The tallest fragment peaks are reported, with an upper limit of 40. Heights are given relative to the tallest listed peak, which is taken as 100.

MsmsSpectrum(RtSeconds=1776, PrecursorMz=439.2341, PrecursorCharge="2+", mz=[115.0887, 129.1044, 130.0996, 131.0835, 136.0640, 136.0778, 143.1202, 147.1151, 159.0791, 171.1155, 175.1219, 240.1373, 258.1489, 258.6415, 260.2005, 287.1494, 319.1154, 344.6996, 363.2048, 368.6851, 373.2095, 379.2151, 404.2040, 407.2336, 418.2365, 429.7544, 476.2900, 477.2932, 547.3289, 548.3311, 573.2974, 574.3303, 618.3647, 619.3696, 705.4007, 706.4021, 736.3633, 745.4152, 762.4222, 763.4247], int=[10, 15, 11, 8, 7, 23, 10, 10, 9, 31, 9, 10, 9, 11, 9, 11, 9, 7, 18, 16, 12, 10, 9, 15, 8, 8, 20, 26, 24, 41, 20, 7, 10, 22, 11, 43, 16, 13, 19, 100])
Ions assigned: 147.12 y1 +K; 260.20 y2 +L; 574.33 y5 +NAE
Proposed peptide: M(ox)GVNAELK (90%)
Mods: oxidation on M1
Formula: C36H64N10O13S
Calculated monoisotopic mass: 876.4375 Da
Intensity explained: 4%
Bonds covered: 3 of 7
Neutral mass: 876.454 Da
Stretches of unproven order: M1-V3, N4-E6

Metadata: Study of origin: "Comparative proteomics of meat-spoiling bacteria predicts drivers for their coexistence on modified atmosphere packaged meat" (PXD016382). Sample details: material: bacterial cells; medium: meat simulation medium; time: exponential growth phase. The protease used was trypsin. Instrument = Q Exactive HF-X; fragmentation = HCD.